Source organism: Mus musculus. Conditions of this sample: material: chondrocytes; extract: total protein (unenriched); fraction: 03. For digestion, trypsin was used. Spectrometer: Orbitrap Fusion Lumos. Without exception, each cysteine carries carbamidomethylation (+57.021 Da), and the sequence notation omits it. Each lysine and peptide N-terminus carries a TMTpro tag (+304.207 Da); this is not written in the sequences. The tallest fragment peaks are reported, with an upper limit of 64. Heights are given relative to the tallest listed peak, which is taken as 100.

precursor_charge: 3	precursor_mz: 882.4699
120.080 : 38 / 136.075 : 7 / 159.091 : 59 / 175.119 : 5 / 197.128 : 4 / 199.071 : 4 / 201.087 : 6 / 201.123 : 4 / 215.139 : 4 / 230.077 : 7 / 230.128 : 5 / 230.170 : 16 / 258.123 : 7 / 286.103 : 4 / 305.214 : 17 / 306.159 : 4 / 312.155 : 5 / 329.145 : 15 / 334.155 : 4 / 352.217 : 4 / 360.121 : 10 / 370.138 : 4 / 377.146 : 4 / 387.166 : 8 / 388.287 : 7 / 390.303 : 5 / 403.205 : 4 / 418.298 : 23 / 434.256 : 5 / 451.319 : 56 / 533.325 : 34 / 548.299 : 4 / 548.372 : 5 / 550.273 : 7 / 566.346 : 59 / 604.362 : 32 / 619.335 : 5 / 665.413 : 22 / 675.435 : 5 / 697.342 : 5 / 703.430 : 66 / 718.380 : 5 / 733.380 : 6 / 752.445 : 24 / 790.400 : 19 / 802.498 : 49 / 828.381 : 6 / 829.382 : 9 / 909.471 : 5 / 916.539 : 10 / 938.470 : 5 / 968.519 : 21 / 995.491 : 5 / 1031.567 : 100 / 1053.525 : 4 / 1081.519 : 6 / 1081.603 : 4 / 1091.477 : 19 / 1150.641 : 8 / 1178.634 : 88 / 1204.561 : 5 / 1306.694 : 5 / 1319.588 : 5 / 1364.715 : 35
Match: LN[Deamidated]AVVNDFWAEISESVDK
Match confidence: high
Modifications: deamidation on N2
Calculated monoisotopic mass: 2644.3881 Da
Share of listed intensity explained: 79%
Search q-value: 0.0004
Protein: 26S proteasome non-ATPase regulatory subunit 1 (Psmd1, Q3TXS7)
Position in protein: 27-44
Species: Mus musculus
Order not shown by the fragments: A10-E11, S13-E14
Labelled peaks:
- immonium F, 120.080
- immonium W, 159.091
- int. AE, 201.087
- int. IS, 201.123
- int. ND, 230.077
- int. WA-CO, 230.128
- int. WA, 258.123
- cleaved tag, 305.214
- int. FW-CO, 306.159
- int. VND, 329.145
- int. FW, 334.155
- int. NDF, 377.146
- int. WAE, 387.166
- a(1), 390.303
- b(1), 418.298
- y(1), 451.319
- b(2), 533.325
- y(2), 566.346
- b(3), 604.362
- y(3), 665.413
- a(4), 675.435
- b(4), 703.430
- y(4), 752.445
- b(5), 802.498
- b(6), 916.539
- y(6), 968.519
- b(7), 1031.567
- y(7), 1081.603
- a(8), 1150.641
- b(8), 1178.634
- b(9), 1364.715